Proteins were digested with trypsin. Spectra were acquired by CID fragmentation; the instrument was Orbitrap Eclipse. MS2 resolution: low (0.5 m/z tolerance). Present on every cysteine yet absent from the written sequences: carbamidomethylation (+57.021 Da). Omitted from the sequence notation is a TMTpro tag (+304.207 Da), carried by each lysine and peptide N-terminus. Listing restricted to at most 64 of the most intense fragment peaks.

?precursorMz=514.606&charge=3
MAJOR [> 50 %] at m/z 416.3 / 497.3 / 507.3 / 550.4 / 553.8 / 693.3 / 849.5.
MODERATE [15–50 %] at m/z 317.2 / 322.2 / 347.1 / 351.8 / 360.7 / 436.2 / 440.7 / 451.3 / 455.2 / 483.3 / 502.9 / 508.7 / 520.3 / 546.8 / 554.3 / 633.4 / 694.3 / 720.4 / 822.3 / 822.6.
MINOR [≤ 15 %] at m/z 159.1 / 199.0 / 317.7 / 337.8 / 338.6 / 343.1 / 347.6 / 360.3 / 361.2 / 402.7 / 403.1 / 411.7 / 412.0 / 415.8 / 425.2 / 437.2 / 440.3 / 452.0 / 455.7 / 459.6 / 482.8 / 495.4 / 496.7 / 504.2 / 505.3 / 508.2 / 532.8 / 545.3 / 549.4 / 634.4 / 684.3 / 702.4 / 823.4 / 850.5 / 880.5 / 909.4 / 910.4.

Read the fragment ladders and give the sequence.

At charge 3+, a precursor m/z of 514.606 gives a neutral mass of 1540.796 Da.

y series, read from the C-terminus, starting from water plus a proton (19.018):
y2 322.2: +303.2 = maybe F + R, or M(+15.99) + R; order not shown
y3 436.2: +114.0 = N
y4 507.3: +71.1 = A
y5 693.3: +186.0 = W
y6 822.3: +129.0 = E
y7 909.4: +87.1 = S
Remaining mass between the last y ion and MH+: 632.4 = residues left unassigned

We read the b series from the N-terminus, starting from a proton (1.007):
b2 520.3: +519.3 = maybe N + T, or Q + S, after taking off the terminal +304.21; order not shown
b3 633.4: +113.1 = L/I
b4 720.4: +87.0 = S
b5 849.5: +129.1 = E

Combined: <519.3>LSEWAN<303.2>. These steps give only the mass of each gap. Leu and Ile weigh the same, so both are written L.

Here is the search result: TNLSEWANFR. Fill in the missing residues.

The gap of 519.3 is [TMTpro]-TN, calculated 519.298.
The gap of 303.2 is FR, calculated 303.170.
The whole peptide comes to 1540.796 Da, against 1540.796 measured.

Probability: 99%
Peak annotations:
* 693.3 = y5
* 416.3 = b5-H2O^2+
* 507.3 = y4
* 849.5 = b5
* 553.8 = b7^2+
* 633.4 = b3
* 436.2 = y3
* 347.1 = y5^2+
* 694.3 = y5 isotope
* 520.3 = b2
* 508.7 = prec-H2O^3+
* 455.2 = y7^2+
* 822.3 = y6
* 720.4 = b4
* 322.2 = y2
* 508.2 = y4 isotope
* 850.5 = b5 isotope
* 909.4 = y7
* 411.7 = y6^2+
* 159.1 = imm(W)
* 425.2 = b5^2+
* 634.4 = b3 isotope
* 437.2 = y3 isotope
* 702.4 = b4-H2O
* 402.7 = y6-H2O^2+
* 684.3 = b9^2+
* 910.4 = y7 isotope